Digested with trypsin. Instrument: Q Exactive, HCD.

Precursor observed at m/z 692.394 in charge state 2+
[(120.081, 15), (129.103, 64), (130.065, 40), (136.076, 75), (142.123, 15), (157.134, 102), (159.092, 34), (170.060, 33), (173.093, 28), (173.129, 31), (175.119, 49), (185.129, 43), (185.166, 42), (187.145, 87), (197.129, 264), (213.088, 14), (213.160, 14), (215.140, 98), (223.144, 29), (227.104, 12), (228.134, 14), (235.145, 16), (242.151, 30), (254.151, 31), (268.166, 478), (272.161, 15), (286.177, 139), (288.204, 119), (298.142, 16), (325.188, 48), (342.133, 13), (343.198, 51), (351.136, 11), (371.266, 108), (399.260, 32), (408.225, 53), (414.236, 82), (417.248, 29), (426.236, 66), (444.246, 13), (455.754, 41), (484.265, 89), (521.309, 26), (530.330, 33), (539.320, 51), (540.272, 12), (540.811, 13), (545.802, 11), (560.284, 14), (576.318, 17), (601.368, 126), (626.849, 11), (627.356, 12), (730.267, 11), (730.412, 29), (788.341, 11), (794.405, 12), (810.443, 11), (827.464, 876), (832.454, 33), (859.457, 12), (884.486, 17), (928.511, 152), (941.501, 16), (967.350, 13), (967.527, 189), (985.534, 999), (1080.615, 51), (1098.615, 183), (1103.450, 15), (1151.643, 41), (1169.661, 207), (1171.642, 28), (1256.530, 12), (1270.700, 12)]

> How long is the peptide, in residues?
13 residues long.

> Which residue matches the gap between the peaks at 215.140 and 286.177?
Spacing 71.037 -> alanine (A), residue mass 71.037.

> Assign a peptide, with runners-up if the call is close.
LTAIGTPEALELR
Confidence in the match: 0.99
Alternative assignments: nothing close

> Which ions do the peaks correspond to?
| m/z | ion |
|---|---|
| 157.134 | int. AI-CO |
| 173.093 | int. TA |
| 175.119 | y1 |
| 185.129 | int. AI |
| 187.145 | a2 |
| 197.129 | b2-H2O |
| 215.140 | b2 |
| 227.104 | int. PE |
| 242.151 | int. AIG |
| 254.151 | int. IGT-H2O |
| 268.166 | b3-H2O |
| 272.161 | int. IGT |
| 286.177 | b3 |
| 288.204 | y2 |
| 298.142 | int. PEA |
| 343.198 | int. TAIG |
| 371.266 | a4 |
| 399.260 | b4 |
| 414.236 | y7^2 |
| 417.248 | y3 |
| 455.754 | y8-H2O^2 |
| 484.265 | y9-H2O^2 |
| 530.330 | y4 |
| 539.320 | b6-H2O |
| 540.811 | y10-H2O^2 |
| 601.368 | y5 |
| 626.849 | y12-H2O^2 |
| 627.356 | y12-H2O^2 13C |
| 730.412 | y6 |
| 810.443 | y7-NH3 |
| 827.464 | y7 |
| 928.511 | y8 |
| 985.534 | y9 |
| 1080.615 | y10-H2O |
| 1098.615 | y10 |
| 1151.643 | y11-H2O |
| 1169.661 | y11 |
| 1270.700 | y12 |

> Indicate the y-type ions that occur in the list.
y1, y2, y3, y4, y5, y6, y7, y8, y9, y10, y11 and y12.

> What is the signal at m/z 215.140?
The m/z 215.140 peak is b2, meaning the first 2 residues (LT), charge 1+.

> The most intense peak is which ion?
m/z 985.534, ion y9, the last 9 residues (GTPEALELR), charge 1+.